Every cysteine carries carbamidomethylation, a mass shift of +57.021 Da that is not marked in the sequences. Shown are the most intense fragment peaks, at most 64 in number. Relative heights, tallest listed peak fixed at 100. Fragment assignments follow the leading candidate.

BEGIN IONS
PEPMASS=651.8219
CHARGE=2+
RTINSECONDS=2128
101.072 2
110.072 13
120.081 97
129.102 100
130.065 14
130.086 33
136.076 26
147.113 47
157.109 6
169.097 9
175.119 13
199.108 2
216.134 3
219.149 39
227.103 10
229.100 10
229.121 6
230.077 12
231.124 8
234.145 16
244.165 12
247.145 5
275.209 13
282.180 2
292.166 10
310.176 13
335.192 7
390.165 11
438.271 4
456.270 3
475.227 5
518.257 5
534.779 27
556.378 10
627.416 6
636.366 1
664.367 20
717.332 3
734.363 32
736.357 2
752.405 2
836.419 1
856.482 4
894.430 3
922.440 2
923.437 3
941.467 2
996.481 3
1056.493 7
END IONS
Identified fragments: y1 +K = 147.113; y2 +K = 275.209; y3 +Y = 438.271; y5 +PE = 664.367; y7 +NY = 941.467; y8 +D = 1056.493; b2 +FV = 247.145; y1-18 = 129.102; y1-17 = 130.086; a2 = 219.149; internal PE-28 = 199.108; internal PE = 227.103; internal DN = 230.077; internal YK = 292.166; internal YPE = 390.165; immonium F = 120.081; immonium Y = 136.076
Sequence: FVDNYPEYKK (very strong)
Mods: none; Chemical formula: C62H87N13O18; Error: +0.0 ppm; Cleavages seen: 6 of 9; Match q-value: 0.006; Protein's organism: Arabidopsis thaliana; Observed mass: 1301.629 Da

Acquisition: Sample source (organism): Arabidopsis thaliana. The sample: strain: Col-0; material: roots; treatment: naphthyl acetic acid; dose: 5 µM; time: 3 days after treatment (17 days growth); medium: 0.3x Murashige and Skoog, 1% sucrose, liquid; extract: anti-GFP co-immunoprecipitation of crosslinked microsomes. The protease here was trypsin. Instrument for these spectra: Q Exactive.